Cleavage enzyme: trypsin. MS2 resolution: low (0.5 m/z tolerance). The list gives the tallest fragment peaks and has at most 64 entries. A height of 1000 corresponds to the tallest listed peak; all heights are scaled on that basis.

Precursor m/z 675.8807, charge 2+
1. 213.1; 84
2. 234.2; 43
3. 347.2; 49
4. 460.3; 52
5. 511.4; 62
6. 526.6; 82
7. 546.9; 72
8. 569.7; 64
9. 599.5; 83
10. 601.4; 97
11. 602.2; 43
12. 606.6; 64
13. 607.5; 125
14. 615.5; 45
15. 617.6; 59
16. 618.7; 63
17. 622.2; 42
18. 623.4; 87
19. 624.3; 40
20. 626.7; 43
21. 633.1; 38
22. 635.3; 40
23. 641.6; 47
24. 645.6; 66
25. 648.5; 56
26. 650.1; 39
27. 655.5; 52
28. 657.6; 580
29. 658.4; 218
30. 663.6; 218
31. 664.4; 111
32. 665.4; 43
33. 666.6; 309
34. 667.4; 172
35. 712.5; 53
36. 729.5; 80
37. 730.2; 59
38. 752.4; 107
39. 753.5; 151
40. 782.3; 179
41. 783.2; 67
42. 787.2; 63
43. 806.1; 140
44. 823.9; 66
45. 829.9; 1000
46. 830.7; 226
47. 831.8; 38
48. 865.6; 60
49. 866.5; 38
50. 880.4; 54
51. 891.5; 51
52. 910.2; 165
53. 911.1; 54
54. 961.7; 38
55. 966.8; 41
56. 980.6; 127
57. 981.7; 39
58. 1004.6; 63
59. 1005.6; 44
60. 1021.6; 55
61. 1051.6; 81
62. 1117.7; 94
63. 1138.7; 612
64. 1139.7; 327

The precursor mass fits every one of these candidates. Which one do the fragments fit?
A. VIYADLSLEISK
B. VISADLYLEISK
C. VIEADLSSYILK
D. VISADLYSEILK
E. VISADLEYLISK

(E)

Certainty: very strong, 99%
Annotation: 234.2 is y2, 347.2 is y3, 460.3 is y4, 623.4 is y5, 752.4 is y6, 865.6 is y7, 980.6 is y8, 1051.6 is y9, 526.6 is y9(2+), 1138.7 is y10, 213.1 is b2, 599.5 is b6, 891.5 is b8, 1004.6 is b9, 1117.7 is b10, 666.6 is p-H2O(2+), 624.3 is y5+i, 866.5 is y7+i, 981.7 is y8+i, 1005.6 is b9+i, 1139.7 is y10+i